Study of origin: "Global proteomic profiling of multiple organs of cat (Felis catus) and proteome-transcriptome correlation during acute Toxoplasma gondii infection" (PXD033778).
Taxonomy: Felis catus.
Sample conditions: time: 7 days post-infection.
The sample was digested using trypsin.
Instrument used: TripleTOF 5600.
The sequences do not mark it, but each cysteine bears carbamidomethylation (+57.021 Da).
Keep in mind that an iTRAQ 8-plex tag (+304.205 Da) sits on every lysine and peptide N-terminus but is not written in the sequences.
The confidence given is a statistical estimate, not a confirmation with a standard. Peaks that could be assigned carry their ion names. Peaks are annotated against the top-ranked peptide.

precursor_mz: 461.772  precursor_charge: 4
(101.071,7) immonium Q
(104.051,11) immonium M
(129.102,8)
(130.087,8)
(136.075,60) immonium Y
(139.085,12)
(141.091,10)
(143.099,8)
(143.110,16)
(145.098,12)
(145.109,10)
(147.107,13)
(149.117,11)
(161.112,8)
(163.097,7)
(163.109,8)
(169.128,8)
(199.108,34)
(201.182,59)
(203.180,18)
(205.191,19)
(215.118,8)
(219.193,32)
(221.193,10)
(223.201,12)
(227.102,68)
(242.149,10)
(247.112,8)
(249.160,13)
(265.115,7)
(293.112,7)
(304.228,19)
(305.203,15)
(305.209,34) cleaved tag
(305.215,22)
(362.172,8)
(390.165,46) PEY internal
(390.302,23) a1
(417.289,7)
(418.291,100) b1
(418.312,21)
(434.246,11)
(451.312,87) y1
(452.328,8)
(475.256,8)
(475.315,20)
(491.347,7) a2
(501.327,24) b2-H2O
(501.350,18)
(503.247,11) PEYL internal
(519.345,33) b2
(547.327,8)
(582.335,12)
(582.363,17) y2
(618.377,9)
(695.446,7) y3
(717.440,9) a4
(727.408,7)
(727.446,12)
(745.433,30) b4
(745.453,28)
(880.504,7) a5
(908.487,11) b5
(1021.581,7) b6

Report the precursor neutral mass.
M = (m/z − 1.00728) × 4 = 1843.059 Da.

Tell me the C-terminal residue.
Residue: lysine (K).

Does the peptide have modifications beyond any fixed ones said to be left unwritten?
No, none to report.

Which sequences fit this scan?
LTPEYLQLMK
Conf.: high, 99%
Could also be: none

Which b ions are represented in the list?
b1, b2, b4, b5 and b6.

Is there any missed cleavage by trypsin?
No missed sites.

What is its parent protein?
Erlin (ERLIN2, A0ABI7ZYQ8), residues 282 to 291.